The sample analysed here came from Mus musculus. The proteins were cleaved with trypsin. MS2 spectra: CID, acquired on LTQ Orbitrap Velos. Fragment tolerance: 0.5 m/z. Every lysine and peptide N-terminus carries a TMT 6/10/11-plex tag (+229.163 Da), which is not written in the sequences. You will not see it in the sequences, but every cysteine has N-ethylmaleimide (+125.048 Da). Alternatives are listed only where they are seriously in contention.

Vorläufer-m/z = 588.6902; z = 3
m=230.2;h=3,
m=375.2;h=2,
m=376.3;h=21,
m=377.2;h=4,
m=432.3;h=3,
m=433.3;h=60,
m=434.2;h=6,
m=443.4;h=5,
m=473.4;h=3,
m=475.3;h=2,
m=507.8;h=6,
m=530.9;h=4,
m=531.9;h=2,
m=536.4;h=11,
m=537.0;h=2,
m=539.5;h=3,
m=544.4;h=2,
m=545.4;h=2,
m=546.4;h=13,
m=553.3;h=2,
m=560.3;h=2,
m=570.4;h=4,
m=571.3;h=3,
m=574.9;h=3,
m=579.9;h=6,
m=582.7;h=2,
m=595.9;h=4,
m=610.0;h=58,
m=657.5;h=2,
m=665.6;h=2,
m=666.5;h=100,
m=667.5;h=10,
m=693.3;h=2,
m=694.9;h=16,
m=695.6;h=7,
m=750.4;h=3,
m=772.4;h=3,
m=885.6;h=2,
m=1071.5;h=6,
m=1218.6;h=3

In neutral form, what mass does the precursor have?
1763.049 Da; that is (m/z − 1.00728) times 3.

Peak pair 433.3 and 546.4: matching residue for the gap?
That is a gap of 113.1, so it matches leucine or isoleucine (L/I) (residue mass 113.1).

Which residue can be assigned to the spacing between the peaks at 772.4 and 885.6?
Peak-to-peak difference 113.2; matches leucine or isoleucine (L/I), residue mass 113.1.

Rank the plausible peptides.
LALMGGLEGFLGK (almost certain)

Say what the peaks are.
376.3: y1 | 433.3: y2 | 546.4: y3 | 750.4: y5 | 772.4: b6 | 885.6: b7 | 443.4: b7²⁺ | 507.8: b8²⁺ | 1071.5: b9 | 536.4: b9²⁺ | 1218.6: b10 | 610.0: b10²⁺ | 666.5: b11²⁺ | 694.9: b12²⁺ | 582.7: p-H2O³⁺ | 377.2: y1 13C

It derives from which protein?
Pentatricopeptide repeat-containing protein 1, mitochondrial (Ptcd1, Q8C2E4), residues 463 to 475 (not unique: other genes encoding it, 1).

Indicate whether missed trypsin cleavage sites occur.
No missed sites.